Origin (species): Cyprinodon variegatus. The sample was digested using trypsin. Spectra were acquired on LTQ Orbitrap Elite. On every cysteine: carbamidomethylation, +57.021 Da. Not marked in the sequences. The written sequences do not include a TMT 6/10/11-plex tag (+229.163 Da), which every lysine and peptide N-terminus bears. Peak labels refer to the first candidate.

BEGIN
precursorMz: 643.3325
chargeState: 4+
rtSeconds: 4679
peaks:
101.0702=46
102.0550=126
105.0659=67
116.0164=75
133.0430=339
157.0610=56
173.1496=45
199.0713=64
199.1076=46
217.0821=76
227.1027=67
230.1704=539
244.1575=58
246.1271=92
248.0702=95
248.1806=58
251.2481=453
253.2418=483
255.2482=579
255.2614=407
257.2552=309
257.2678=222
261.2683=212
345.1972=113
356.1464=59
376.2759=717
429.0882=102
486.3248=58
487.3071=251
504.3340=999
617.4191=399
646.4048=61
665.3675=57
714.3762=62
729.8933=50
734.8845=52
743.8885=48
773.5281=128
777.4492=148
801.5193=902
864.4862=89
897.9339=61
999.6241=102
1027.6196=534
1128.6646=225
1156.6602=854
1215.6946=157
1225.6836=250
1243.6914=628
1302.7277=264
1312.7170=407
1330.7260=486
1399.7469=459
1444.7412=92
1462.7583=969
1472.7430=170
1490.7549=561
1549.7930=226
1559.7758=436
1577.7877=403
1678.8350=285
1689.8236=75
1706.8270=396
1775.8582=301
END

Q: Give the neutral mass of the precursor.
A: 2569.301 Da, the result of (m/z minus 1.00728) times 4.

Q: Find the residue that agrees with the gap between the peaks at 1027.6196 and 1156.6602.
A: A difference of 129.0406 is observed; it matches glutamate (E), residue mass 129.0426.

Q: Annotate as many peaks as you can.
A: 376.2759 [y1 +K], 504.3340 [y2 +Q], 617.4191 [y3 +L], 777.4492 [y4 +C], 864.4862 [y5 +S], 345.1972 [b1 +D], 801.5193 [b3 +VK], 1027.6196 [b5 +PE], 1156.6602 [b6 +E], 1243.6914 [b7 +S], 1330.7260 [b8 +S], 1490.7549 [b9 +C], 1577.7877 [b10 +S], 1706.8270 [b11 +E], 486.3248 [y2-H2O], 487.3071 [y2-NH3], 244.1575 [y2-NH3^2], 1225.6836 [b7-H2O], 1312.7170 [b8-H2O], 1472.7430 [b9-H2O], 1559.7758 [b10-H2O], 1775.8582 [b12-H2O], 773.5281 [a3], 999.6241 [a5], 1128.6646 [a6], 1215.6946 [a7], 1302.7277 [a8], 1462.7583 [a9], 1549.7930 [a10], 1678.8350 [a11], 199.0713 [internal ES-H2O], 199.1076 [internal PE-CO], 217.0821 [internal ES], 227.1027 [internal PE], 248.0702 [internal SC], 356.1464 [internal PEE], 101.0702 [Q immonium], 102.0550 [E immonium], 133.0430 [C(cam) immonium], 230.1704 [cleaved tag]

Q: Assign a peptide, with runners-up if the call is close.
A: DVKPEESSCSESCLQK
Assignment confidence: secure

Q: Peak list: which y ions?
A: y1, y2, y3, y4 and y5.

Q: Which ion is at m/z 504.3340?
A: At m/z 504.3340: y2, corresponding to the last 2 residues (QK), charge 1+.